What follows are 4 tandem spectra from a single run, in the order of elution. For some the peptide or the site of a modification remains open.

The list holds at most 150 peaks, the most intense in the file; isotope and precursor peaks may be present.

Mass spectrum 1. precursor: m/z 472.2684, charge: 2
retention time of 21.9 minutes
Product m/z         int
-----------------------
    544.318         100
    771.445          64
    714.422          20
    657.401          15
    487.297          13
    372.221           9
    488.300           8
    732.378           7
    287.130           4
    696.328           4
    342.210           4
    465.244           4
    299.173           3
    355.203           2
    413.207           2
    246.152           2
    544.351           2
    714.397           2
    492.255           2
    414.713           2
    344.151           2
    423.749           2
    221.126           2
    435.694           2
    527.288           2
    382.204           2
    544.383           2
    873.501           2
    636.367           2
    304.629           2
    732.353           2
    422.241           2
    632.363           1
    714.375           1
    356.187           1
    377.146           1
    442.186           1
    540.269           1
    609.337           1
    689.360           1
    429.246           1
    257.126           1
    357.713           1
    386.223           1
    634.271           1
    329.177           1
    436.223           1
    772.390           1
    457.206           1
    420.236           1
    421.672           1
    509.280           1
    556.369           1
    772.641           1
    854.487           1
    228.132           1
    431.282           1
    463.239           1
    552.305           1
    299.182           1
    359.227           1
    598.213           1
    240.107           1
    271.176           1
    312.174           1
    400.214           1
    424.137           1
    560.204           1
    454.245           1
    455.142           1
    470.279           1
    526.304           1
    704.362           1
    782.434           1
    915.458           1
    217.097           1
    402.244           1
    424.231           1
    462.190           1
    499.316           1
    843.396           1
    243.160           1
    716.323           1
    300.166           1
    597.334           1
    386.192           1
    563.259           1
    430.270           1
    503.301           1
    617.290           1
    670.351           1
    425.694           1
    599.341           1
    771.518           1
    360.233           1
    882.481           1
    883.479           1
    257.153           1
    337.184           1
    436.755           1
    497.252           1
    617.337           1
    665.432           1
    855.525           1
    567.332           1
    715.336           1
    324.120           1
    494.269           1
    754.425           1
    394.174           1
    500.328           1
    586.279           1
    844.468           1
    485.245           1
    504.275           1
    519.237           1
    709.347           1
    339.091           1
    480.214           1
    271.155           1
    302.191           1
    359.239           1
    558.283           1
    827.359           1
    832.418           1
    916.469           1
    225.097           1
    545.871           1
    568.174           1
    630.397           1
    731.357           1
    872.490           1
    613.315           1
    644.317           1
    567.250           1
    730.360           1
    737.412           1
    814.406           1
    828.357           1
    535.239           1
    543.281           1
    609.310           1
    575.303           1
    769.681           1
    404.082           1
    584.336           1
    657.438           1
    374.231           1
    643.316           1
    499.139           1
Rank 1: ATGGIGGAIAR, 99%
Molecular formula: C39H70N14O13 | Calculated monoisotopic mass: 942.5247 Da | Taxon: Caulobacter vibrioides | Peptide ends: one end was not made by the enzyme
Fragment matches: int GGI = 228.132 | y2 = 246.152 | b4 = 287.130 | int TGGI = 329.177 | y3-NH3 = 342.210 | y8(2+) = 357.713 | y3 = 359.239 | a5 = 372.221 | b5-H2O = 382.204 | y9(2+) = 386.223 | b5 = 400.214 | y4 = 430.270 | y10(2+) = 436.755 | y5-NH3 = 470.279 | y5 = 487.297 | y5 13C = 488.300 | y6-NH3 = 527.288 | y6 = 544.318 | y7 = 657.401 | y8 = 714.422 | y9-NH3 = 754.425 | y9 = 771.445 | y10-H2O = 854.487 | y10 = 872.490

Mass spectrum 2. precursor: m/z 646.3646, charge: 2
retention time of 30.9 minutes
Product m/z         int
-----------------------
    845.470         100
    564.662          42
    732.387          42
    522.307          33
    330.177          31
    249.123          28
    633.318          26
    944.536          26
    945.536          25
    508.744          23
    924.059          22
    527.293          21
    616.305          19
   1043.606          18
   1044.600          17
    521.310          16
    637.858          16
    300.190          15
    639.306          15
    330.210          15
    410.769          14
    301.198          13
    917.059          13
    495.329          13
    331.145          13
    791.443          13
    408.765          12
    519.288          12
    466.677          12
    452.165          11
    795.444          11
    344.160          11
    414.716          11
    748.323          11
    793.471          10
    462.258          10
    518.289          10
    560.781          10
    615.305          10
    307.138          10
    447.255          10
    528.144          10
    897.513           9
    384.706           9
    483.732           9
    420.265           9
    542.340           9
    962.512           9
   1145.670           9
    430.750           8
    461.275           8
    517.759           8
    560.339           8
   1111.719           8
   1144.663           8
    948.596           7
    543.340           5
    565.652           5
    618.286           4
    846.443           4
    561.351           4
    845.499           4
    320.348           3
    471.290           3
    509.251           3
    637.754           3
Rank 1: FTVVDTLLRID, 60%
Fragment matches: b2 = 249.123 | int TVV = 300.190 | b3-H2O = 330.177 | b4 = 447.255 | y9(2+) = 522.307 | p-NH3(2+) = 637.858 | y7 = 845.470 | y8 = 944.536 | y8 13C = 945.536 | y9 = 1043.606 | y9 13C = 1044.600 | y10 = 1144.663 | y10 13C = 1145.670

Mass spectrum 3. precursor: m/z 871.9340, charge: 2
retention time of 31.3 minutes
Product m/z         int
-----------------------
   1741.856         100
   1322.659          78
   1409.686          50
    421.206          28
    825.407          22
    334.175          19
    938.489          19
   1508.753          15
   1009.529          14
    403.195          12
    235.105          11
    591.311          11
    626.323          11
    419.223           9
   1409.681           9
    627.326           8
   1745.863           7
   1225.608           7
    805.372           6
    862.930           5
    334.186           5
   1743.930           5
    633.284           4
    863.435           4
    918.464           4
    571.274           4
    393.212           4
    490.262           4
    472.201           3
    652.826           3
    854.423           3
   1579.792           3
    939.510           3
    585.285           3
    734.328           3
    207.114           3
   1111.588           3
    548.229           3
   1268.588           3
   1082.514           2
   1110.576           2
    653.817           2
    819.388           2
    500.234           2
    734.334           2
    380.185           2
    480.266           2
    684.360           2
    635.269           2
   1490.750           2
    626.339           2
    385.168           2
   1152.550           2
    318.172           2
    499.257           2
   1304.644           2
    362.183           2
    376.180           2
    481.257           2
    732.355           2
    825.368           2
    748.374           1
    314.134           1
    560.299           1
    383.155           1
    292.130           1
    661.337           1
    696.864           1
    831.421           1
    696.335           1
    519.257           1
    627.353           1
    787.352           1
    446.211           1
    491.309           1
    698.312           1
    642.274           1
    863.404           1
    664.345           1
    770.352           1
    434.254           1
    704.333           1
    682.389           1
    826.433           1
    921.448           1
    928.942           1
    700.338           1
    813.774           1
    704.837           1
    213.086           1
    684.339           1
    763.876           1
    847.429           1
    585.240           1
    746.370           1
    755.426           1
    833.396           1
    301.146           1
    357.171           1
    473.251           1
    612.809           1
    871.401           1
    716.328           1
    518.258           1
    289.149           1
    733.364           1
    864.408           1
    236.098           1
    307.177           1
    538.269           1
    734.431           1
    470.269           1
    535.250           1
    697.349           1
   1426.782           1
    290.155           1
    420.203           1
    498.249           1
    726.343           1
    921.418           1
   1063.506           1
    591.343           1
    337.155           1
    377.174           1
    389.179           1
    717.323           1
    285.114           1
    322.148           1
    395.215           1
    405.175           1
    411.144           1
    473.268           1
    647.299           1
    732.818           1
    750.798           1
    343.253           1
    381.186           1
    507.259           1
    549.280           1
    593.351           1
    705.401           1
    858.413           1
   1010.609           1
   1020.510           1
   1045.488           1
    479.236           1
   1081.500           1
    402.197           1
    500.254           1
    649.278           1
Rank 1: YAVSPDTAIYATATGNK, 99%
Molecular formula: C77H119N19O27 | Calculated monoisotopic mass: 1741.8523 Da | Taxon: Caulobacter vibrioides | Peptide ends: one end was not made by the enzyme
Fragment matches: a2 = 207.114 | int PD = 213.086 | b2 = 235.105 | y3-NH3 = 301.146 | int PDT = 314.134 | y3 = 318.172 | b3 = 334.175 | int PDTA = 385.168 | a4 = 393.212 | y4-NH3 = 402.197 | b4-H2O = 403.195 | y4 = 419.223 | b4 = 421.206 | y5 = 490.262 | b5 = 518.258 | y6 = 591.311 | b6 = 633.284 | y13-H2O(2+) = 652.826 | y14-H2O(2+) = 696.335 | b7-H2O = 716.328 | b7 = 734.334 | y15-NH3(2+) = 746.370 | b8-H2O = 787.352 | b8 = 805.372 | y8 = 825.407 | p-H2O(2+) = 862.930 | p-NH3(2+) = 863.404 | p-H2O(2+) 13C = 863.435 | b9 = 918.464 | y9 = 938.489 | y10 = 1009.529 | b10-H2O = 1063.506 | b10 = 1081.500 | y11 = 1110.576 | y11 13C = 1111.588 | b11 = 1152.550 | y12 = 1225.608 | y13-H2O = 1304.644 | y13 = 1322.659 | y14 = 1409.686 | y15-H2O = 1490.750 | y15 = 1508.753 | y16 = 1579.792

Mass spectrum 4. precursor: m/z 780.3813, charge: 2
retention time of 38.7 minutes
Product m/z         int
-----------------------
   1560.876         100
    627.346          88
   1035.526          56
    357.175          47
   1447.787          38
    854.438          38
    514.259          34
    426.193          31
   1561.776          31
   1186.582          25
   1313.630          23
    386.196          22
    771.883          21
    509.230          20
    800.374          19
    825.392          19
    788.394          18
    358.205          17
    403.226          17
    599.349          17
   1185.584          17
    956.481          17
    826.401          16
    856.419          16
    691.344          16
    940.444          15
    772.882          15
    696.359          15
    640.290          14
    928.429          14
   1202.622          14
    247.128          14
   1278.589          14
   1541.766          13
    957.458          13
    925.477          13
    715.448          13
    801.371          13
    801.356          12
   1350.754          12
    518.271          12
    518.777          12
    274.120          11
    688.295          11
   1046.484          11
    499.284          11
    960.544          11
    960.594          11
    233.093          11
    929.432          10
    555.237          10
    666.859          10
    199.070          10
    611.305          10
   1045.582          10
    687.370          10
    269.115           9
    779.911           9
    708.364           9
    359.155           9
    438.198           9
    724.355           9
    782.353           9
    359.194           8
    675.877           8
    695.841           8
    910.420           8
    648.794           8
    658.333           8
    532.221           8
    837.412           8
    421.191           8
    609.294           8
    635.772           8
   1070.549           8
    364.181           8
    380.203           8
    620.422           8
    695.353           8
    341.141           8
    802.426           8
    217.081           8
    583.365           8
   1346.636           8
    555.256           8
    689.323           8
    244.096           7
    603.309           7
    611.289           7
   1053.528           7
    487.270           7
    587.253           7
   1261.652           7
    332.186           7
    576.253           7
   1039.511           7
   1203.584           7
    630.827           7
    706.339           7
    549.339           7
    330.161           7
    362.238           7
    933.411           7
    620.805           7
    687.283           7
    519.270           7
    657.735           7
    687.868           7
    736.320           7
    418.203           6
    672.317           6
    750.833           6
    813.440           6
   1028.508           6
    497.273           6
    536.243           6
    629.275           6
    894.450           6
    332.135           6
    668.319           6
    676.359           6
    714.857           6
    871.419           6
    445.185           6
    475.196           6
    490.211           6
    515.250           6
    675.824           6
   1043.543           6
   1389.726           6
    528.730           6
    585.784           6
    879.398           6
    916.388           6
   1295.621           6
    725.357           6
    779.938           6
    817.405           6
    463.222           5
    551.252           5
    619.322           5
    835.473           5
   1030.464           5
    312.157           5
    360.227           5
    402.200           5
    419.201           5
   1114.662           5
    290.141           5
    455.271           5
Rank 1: ASNIQLNDTIDQLD, 99%
Molecular formula: C64H106N18O27 | Calculated monoisotopic mass: 1558.7475 Da | Taxon: Caulobacter vibrioides | Peptide ends: one end was not made by the enzyme
Fragment matches: y2 = 247.128 | y3-H2O = 357.175 | a4 = 358.205 | b4 = 386.196 | y4 = 490.211 | b5 = 514.259 | a6 = 599.349 | y5 = 603.309 | b6 = 627.346 | b7-NH3 = 724.355 | b7-NH3 13C = 725.357 | y7-H2O = 801.356 | b8 = 856.419 | y8-NH3 = 916.388 | y8 = 933.411 | b9-NH3 = 940.444 | b9 = 957.458 | y9-H2O = 1028.508 | y9 = 1046.484 | b10-NH3 = 1053.528 | b10 = 1070.549 | b11 = 1185.584 | b12-H2O = 1295.621 | b12 = 1313.630

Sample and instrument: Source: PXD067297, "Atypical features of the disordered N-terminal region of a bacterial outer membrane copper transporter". Species of origin: Caulobacter vibrioides NA1000. Recorded for this sample: strain: NA1000; medium: PYE. Proteolytic enzyme: trypsin. These spectra were measured on timsTOF Pro.